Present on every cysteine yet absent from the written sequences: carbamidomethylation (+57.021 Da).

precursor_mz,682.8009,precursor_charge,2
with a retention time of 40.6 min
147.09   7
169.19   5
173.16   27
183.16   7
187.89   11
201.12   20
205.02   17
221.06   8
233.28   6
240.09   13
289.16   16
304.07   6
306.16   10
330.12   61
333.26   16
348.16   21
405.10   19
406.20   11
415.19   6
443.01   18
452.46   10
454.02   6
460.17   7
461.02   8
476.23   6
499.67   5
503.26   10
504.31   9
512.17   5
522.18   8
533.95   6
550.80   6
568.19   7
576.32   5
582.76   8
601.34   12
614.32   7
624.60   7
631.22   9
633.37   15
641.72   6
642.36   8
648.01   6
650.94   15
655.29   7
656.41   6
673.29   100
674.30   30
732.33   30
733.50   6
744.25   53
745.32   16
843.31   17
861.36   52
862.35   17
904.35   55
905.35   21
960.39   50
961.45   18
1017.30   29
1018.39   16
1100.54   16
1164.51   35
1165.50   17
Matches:
1. EAM[Oxidation]LCAPATDNR 0.99
Precursor mass error: +0.9 ppm; Share of listed intensity explained: 45%; Source protein: Uncharacterized protein (HMPREF0389_00797, D6GQ22); Position in protein: 249-260; Species: Filifactor alocis; Order not fixed by the main ion series: E1-A2, A8-T9, N11-R12
Marked peaks:
147.09   7 = unknown
169.19   5 = unknown
173.16   27 = a2
183.16   7 = b2-H2O
187.89   11 = unknown
201.12   20 = b2
205.02   17 = unknown
221.06   8 = unknown
233.28   6 = unknown
240.09   13 = unknown
289.16   16 = y2
304.07   6 = unknown
306.16   10 = unknown
330.12   61 = b3-H2O
333.26   16 = unknown
348.16   21 = b3
405.10   19 = unknown
406.20   11 = unknown
415.19   6 = unknown
443.01   18 = unknown
452.46   10 = unknown
454.02   6 = unknown
460.17   7 = unknown
461.02   8 = unknown
476.23   6 = unknown
499.67   5 = unknown
503.26   10 = unknown
504.31   9 = unknown
512.17   5 = unknown
522.18   8 = unknown
533.95   6 = unknown
550.80   6 = unknown
568.19   7 = unknown
576.32   5 = y5
582.76   8 = y10²⁺
601.34   12 = unknown
614.32   7 = unknown
624.60   7 = unknown
631.22   9 = unknown
633.37   15 = unknown
641.72   6 = unknown
642.36   8 = unknown
648.01   6 = unknown
650.94   15 = unknown
655.29   7 = y6-H2O
656.41   6 = unknown
673.29   100 = y6
674.30   30 = unknown
732.33   30 = unknown
733.50   6 = unknown
744.25   53 = y7
745.32   16 = y7 M+1
843.31   17 = unknown
861.36   52 = unknown
862.35   17 = unknown
904.35   55 = y8
905.35   21 = y8 M+1
960.39   50 = unknown
961.45   18 = b9
1017.30   29 = unknown
1018.39   16 = unknown
1100.54   16 = unknown
1164.51   35 = y10
1165.50   17 = y10 M+1

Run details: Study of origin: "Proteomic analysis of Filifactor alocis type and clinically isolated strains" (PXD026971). organism=Filifactor alocis. Sample conditions: material: cells; medium: fastidious anaerobe agar; time: 3 days; extract: tryptic digest (PreOmics iST). Digestion of the proteins employed trypsin. Mass spectrometer Orbitrap Fusion, fragmentation HCD. Fragments were measured at unit resolution, so match them within 0.5 m/z.